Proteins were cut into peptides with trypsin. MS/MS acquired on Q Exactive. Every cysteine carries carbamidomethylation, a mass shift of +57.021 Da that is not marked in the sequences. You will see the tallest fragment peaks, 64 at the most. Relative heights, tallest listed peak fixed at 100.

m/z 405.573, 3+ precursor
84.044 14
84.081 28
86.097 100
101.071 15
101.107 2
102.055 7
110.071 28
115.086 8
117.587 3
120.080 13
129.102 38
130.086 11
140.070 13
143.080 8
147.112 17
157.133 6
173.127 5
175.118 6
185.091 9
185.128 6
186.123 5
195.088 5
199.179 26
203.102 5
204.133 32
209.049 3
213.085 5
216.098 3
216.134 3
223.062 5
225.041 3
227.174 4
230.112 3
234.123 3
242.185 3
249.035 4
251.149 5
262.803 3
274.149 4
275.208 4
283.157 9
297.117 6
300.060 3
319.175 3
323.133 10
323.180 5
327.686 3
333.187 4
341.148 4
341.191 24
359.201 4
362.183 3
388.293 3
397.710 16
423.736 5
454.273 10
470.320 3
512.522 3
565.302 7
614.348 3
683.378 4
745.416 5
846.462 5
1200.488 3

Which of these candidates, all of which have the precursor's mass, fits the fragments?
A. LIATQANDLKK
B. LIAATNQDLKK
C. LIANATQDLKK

B; LIAATNQDLKK. b and y ions matched to peaks: 4 for A, 7 for B and 4 for C.

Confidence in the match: 0.99
Matched peaks: 84.04 -> imm(Q-NH3), 84.08 -> imm(K-NH3), 86.10 -> imm(L/I), 101.07 -> imm(Q), 101.11 -> imm(K), 129.10 -> y1-H2O, 130.09 -> y1-NH3, 147.11 -> y1, 199.18 -> a2, 227.17 -> b2, 275.21 -> y2, 388.29 -> y3, 423.74 -> y7 2+, 614.35 -> y5-NH3, 745.42 -> y6, 846.46 -> y7